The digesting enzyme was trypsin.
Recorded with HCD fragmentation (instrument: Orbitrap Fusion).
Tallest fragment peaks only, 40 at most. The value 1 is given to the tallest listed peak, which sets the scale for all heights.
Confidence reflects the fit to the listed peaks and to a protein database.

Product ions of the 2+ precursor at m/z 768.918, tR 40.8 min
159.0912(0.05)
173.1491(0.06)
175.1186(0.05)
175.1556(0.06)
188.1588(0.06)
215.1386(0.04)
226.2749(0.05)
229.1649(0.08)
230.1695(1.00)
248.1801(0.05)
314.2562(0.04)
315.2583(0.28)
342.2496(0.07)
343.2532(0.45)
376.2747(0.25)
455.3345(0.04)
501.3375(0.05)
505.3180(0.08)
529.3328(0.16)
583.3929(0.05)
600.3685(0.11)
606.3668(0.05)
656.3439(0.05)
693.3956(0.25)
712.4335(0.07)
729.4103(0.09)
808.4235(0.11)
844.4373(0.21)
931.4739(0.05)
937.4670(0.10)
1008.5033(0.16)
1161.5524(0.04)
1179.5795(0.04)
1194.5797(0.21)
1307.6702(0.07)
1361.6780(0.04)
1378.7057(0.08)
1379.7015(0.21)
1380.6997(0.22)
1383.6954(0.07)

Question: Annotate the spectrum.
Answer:
159.0912 → immonium W
230.1695 → tag ion
315.2583 → a1
343.2532 → b1
376.2747 → y1
501.3375 → a2
505.3180 → y2
529.3328 → b2
600.3685 → b3
606.3668 → y3
693.3956 → y4
729.4103 → b4
808.4235 → y5
844.4373 → b5
931.4739 → b6
937.4670 → y6
1008.5033 → y7
1161.5524 → b8
1194.5797 → y8

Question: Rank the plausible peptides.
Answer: [TMT6plex]-LWAEDSTEK[TMT6plex], 0.99

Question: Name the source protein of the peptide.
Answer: Protein phosphatase 1 regulatory subunit 12A (PPP1R12A, O14974), residues 613 to 621.

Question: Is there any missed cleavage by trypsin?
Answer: Zero.

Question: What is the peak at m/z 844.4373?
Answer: It is b5 at m/z 844.4373: the first 5 residues (LWAED), charge 1+.

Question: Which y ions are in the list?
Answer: y1, y2, y3, y4, y5, y6, y7 and y8.